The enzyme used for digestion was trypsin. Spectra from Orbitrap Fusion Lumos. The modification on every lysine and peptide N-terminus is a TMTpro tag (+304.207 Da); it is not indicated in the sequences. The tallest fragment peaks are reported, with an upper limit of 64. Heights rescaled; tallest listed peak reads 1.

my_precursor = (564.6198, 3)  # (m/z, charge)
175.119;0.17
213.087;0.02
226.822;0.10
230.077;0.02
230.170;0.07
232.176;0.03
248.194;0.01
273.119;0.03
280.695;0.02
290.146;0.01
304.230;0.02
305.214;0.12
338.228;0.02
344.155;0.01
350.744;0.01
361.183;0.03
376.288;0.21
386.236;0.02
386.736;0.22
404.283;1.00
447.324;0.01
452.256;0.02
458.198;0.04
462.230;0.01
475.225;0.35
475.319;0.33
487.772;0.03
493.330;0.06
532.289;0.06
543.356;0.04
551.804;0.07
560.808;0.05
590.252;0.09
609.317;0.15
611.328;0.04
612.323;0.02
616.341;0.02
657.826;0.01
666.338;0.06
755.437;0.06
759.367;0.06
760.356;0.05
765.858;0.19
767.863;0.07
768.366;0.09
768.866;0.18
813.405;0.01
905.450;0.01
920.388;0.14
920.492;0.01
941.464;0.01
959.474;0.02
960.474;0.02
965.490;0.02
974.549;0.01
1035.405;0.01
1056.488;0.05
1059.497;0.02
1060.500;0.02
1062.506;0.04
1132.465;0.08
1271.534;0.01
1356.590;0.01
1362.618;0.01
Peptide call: VRPDMAQN[Deamidated]NADR
Conf.: 99%
Modified residues: deamidation on N8 | Error: -0.3 ppm | Matched intensity: 64% | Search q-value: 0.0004 | Precursor neutral mass: 1690.838 Da | Stretches of unproven order: P3-D4
Fragment annotation: 404.283 = b1, 475.225 = y4, 386.736 = b4^2+, 376.288 = a1, 175.119 = y1, 609.317 = b8^2+, 920.388 = y8, 305.214 = tag ion, 590.252 = y5, 1132.465 = y10, 551.804 = b7^2+, 755.437 = b4-NH3, 666.338 = b9^2+, 759.367 = b11^2+, 543.356 = b2-NH3, 458.198 = y4-NH3, 487.772 = b6^2+, 361.183 = y3, 273.119 = y2-NH3, 213.087 = internal PD, 230.077 = internal N[Deamidated]N, 280.695 = b2^2+, 452.256 = b5^2+, 290.146 = y2, 657.826 = b9-NH3^2+, 974.549 = b6, 344.155 = y3-NH3, 1271.534 = y11-NH3